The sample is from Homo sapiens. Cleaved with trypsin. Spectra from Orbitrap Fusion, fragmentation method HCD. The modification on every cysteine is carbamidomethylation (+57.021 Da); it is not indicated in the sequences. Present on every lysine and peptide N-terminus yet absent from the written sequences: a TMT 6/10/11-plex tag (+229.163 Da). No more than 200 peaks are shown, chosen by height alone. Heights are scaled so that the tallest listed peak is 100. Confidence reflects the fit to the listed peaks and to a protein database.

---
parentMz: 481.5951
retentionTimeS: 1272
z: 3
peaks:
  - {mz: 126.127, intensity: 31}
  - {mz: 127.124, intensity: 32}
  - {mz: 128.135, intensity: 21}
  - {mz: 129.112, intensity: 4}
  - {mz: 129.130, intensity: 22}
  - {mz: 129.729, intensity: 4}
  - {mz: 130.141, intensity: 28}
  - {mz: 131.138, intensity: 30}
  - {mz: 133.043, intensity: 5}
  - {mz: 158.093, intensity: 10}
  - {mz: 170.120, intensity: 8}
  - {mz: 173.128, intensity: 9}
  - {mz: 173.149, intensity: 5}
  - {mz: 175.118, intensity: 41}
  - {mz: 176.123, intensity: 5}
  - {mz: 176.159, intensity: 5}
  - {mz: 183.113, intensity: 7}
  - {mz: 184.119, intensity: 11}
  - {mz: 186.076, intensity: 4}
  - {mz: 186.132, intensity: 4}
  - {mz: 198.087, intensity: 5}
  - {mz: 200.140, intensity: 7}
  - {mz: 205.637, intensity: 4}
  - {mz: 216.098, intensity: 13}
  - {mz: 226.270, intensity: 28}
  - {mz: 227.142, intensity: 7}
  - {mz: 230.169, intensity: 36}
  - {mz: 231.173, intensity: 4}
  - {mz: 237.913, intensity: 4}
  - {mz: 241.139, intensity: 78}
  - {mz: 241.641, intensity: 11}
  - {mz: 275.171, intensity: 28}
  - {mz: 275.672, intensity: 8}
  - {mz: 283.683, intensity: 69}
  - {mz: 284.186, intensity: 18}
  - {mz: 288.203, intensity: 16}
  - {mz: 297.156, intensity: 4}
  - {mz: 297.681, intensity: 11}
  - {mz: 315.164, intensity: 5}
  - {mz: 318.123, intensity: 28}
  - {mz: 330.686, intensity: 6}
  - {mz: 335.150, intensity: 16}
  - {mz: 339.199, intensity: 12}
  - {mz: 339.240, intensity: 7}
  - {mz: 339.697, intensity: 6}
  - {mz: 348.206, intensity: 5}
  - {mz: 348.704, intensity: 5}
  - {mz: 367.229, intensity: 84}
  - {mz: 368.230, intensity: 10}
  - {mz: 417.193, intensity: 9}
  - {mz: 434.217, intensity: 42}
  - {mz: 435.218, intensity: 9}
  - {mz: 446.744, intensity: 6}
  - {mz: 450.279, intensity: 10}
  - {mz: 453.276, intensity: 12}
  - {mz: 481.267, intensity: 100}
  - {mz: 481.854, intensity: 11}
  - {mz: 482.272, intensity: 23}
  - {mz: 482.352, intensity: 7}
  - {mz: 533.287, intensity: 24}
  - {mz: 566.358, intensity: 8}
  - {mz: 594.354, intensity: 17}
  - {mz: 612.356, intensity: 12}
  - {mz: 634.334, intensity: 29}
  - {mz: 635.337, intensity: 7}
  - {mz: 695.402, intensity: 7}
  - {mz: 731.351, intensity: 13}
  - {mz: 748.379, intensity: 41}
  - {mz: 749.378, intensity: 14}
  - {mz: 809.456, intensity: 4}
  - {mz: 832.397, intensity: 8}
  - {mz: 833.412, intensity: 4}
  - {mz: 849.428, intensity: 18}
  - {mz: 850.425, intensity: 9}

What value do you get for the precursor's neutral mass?
Evaluating 3 × (m/z − 1.00728) gives 1441.763 Da.

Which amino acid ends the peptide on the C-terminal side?
It is arginine (R).

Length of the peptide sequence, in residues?
It has 10 residues.

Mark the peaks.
{"175.12": "y1", "335.15": "y2", "434.22": "y3", "533.29": "y4", "634.33": "y5", "748.38": "y6", "849.43": "y7", "367.23": "b1", "184.12": "b1^2+", "241.14": "b2^2+", "594.35": "b3", "297.68": "b3^2+", "695.40": "b4", "348.21": "b4^2+", "809.46": "b5", "158.09": "y1-NH3", "318.12": "y2-NH3", "417.19": "y3-NH3", "731.35": "y6-NH3", "832.40": "y7-NH3", "339.20": "b4-H2O^2+", "446.74": "b6-H2O^2+", "339.24": "a1", "453.28": "a2", "566.36": "a3", "198.09": "int TN-H2O", "216.10": "int TN", "297.16": "int NTV-H2O", "315.16": "int NTV", "129.11": "imm(R)", "133.04": "imm(C(cam))", "230.17": "tag ion", "126.13": "reporter ion", "127.12": "reporter ion", "128.14": "reporter ion", "129.13": "reporter ion", "130.14": "reporter ion", "131.14": "reporter ion", "176.12": "y1 13C", "231.17": "tag ion 13C", "241.64": "b2^2+ 13C", "339.70": "b4-H2O^2+ 13C", "368.23": "b1 13C", "435.22": "y3 13C", "635.34": "y5 13C", "749.38": "y6 13C", "850.43": "y7 13C"}

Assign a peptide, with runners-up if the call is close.
HNITNTVVCR (prob. 99%)